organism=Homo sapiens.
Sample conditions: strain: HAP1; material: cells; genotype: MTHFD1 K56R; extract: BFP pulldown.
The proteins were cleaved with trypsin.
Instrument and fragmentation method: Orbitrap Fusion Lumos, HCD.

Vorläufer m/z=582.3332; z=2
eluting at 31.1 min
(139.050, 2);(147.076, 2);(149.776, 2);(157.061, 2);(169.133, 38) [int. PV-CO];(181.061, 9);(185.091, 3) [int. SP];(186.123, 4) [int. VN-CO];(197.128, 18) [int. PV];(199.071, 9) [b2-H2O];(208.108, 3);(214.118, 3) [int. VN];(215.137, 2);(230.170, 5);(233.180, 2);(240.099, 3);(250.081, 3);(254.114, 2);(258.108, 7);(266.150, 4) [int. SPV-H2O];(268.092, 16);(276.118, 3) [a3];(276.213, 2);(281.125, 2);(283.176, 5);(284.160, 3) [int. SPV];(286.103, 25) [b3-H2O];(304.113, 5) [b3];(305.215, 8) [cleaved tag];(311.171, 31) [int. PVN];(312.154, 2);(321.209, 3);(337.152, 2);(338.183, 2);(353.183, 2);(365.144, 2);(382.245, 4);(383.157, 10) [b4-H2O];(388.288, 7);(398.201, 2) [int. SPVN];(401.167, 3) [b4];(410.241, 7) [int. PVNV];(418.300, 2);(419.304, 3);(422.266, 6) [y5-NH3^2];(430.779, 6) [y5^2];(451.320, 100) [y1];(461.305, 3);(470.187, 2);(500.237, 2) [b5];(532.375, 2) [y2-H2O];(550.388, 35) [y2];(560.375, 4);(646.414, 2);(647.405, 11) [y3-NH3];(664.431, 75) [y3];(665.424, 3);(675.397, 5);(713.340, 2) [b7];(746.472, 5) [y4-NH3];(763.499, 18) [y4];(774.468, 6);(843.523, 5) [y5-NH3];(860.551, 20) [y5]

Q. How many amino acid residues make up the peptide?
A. Its length is 8 residues.

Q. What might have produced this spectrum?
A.
1. (ac)-SSSPVNVK(tmtpro)	high

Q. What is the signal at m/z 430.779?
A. m/z 430.779 is identified as y5^2, representing the last 5 residues (PVNVK), charge 2+.

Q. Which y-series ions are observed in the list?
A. y1, y2, y3, y4 and y5.